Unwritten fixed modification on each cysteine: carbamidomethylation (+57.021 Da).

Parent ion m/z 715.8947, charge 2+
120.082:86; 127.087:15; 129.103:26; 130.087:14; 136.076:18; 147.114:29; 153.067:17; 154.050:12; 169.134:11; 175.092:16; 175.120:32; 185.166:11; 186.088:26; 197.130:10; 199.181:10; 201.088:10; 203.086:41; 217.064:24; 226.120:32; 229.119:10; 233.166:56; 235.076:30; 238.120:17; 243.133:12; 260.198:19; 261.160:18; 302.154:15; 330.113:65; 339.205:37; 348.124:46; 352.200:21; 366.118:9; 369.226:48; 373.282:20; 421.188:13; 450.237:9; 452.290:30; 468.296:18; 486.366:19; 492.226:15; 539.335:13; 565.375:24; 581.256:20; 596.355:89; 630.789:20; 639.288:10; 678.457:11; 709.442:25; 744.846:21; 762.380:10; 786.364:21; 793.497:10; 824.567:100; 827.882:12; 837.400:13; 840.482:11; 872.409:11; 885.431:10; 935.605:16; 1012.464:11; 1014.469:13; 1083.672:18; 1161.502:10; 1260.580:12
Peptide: (+42.01)-ASM(+15.99)MQPQIILLK (prob. 0.99)
PTMs: acetylation on the N-terminus and oxidation on M3
Monoisotopic mass: 1429.7673 Da
Error: +5.3 ppm
Matched intensity: 35%
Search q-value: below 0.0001
Source protein: T-complex protein 1 subunit eta (CCT7, Q9SF16)
Residues: 2-13
Taxon: Arabidopsis thaliana
Observed mass: 1429.775 Da
Order not shown by the fragments: A1-S2, M4-Q5, P6-I8
Fragment assignments:
y1-H2O	129.10
y1-NH3	130.09
y1	147.11
b2	201.09
y2	260.20
b3-H2O	330.11
internal PQI	339.21
b3	348.12
internal SM(+15.99)M	366.12
y3	373.28
internal PQII	452.29
y8-NH3++	468.30
y4	486.37
internal PQIIL	565.38
internal PQIILL	678.46
y7	824.57
y8-NH3	935.61
y9	1083.67

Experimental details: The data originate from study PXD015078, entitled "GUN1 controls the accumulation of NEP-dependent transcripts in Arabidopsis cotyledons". The material is from Arabidopsis thaliana. The enzyme used for digestion was trypsin. The data come from Q Exactive.